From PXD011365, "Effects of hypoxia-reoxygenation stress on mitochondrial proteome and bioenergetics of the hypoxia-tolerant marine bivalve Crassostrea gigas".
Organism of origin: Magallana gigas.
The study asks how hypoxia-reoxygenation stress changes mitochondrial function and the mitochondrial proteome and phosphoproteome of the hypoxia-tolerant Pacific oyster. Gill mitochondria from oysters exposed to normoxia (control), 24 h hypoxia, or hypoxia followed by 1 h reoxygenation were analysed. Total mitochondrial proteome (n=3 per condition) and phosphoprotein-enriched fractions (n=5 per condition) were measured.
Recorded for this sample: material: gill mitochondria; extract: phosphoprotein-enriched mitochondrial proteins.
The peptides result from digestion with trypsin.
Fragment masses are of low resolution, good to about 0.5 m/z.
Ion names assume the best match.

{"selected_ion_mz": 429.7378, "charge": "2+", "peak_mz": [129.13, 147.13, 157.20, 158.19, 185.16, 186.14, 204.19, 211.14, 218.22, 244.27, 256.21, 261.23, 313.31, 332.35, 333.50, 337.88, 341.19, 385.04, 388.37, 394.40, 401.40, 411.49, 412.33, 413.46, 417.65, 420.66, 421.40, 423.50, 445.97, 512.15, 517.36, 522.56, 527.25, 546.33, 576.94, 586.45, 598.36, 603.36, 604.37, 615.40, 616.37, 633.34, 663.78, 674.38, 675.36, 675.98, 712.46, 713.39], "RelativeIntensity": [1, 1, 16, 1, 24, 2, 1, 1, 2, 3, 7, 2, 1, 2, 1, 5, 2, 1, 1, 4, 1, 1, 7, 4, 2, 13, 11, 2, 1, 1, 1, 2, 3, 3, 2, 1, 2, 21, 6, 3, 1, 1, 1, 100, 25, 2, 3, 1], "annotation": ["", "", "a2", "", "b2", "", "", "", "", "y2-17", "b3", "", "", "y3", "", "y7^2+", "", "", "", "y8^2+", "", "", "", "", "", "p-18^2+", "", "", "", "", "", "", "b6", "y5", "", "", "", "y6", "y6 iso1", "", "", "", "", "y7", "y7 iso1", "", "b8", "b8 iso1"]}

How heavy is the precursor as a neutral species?
The calculation (m/z − 1.00728) × 2 returns 857.461 Da.

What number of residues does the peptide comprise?
Number of residues: 9.

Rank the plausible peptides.
ALAGDVANK (0.99)

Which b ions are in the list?
b2, b3, b6 and b8.

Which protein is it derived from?
Medium-chain specific acyl-CoA dehydrogenase, mitochondrial (A0A8W8KTG8), residues 355 to 363 (shared; other genes: 1).

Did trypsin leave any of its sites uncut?
No, none.

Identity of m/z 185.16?
mz=185.16; ion=b2; description=the first 2 residues (AL), charge 1+